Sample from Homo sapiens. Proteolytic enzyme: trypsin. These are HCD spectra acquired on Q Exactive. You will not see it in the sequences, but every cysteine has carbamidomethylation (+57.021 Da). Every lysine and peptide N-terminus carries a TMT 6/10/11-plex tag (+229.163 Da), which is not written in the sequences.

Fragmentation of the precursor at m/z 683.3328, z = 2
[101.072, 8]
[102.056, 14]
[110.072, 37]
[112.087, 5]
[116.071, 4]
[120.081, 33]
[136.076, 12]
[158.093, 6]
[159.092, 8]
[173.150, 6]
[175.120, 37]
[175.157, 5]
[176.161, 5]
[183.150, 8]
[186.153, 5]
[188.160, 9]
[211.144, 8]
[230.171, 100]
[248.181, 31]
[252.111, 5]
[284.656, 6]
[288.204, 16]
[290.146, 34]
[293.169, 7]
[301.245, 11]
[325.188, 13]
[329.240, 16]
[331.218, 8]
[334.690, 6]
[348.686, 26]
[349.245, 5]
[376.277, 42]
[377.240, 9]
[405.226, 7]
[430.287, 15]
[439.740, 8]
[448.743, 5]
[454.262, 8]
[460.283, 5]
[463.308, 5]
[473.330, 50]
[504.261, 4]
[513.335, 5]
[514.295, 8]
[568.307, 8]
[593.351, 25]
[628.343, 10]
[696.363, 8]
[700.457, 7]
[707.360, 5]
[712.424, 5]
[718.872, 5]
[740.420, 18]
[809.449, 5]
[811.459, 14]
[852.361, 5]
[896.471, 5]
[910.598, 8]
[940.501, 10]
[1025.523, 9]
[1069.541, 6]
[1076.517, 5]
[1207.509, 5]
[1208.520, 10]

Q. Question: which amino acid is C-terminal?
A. Arginine, R.

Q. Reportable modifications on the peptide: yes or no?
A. No, there is none to report.

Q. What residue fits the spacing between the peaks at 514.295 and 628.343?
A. The distance between the peaks is 114.048, which fits the residue mass of asparagine (N), 114.043.

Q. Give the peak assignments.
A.
m/z 230.171: tag ion
m/z 175.120: y1
m/z 110.072: imm(H)
m/z 290.146: y2
m/z 120.081: imm(F)
m/z 628.343: b3
m/z 377.240: b1
m/z 514.295: b2
m/z 159.092: imm(W)
m/z 158.093: y1-NH3
m/z 112.087: imm(R-NH3)
m/z 349.245: a1
m/z 852.361: y6
m/z 1076.517: b6

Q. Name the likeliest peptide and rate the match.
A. FHNWFDDR - 0.95